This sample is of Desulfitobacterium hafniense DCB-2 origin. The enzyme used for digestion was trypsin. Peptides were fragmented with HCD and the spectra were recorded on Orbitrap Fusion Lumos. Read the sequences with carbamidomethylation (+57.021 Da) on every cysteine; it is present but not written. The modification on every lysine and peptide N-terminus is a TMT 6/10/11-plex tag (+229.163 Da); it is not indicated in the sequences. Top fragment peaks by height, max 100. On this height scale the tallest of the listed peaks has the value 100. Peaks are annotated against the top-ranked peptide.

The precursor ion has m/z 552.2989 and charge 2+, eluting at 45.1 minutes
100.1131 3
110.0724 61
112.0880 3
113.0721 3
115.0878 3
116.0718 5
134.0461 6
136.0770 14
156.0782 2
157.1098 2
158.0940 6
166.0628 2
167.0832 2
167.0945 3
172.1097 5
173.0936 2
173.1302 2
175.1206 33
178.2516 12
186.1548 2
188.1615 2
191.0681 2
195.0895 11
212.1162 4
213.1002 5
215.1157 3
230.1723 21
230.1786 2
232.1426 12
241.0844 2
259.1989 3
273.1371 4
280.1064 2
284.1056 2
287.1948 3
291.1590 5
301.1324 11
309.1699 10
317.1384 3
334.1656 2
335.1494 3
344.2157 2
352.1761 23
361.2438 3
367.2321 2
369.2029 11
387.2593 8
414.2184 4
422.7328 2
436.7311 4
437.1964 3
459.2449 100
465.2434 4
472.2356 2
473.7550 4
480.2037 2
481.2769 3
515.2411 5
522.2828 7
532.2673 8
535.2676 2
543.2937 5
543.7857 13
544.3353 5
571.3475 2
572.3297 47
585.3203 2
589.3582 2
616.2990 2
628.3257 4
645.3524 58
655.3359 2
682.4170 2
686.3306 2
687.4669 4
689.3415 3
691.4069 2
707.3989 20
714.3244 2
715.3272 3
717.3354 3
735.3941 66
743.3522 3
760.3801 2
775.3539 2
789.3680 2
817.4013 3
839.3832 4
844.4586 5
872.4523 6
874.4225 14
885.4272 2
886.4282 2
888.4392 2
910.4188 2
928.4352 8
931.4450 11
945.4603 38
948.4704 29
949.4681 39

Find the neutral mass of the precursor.
The value is 1102.583 Da, the product of (m/z − 1.00728) and 2.

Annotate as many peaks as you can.
y1	175.1206
y2	232.1426
y3	369.2029
y4	532.2673
y5	645.3524
y6	760.3801
y7	817.4013
b1	287.1948
b2	344.2157
b3	459.2449
b4	572.3297
b5	735.3941
b6	872.4523
b6++	436.7311
b7++	465.2434
y1-H2O	157.1098
y1-NH3	158.0940
y2-NH3	215.1157
y3-NH3	352.1761
y4-NH3	515.2411
y5-NH3	628.3257
y6-NH3	743.3522
a1	259.1989
a4	544.3353
a5	707.3989
a6	844.4586
p-H2O++	543.2937
p-NH3++	543.7857
internal-HG-CO	167.0945
internal-HG	195.0895
internal-YH-CO	273.1371
internal-YH	301.1324
internal-IYH	414.2184
imm(H)	110.0724
imm(R-NH3)	112.0880
imm(Y)	136.0770
tag ion	230.1723

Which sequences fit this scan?
GGN[+0.9840]IYHGR, probability 99%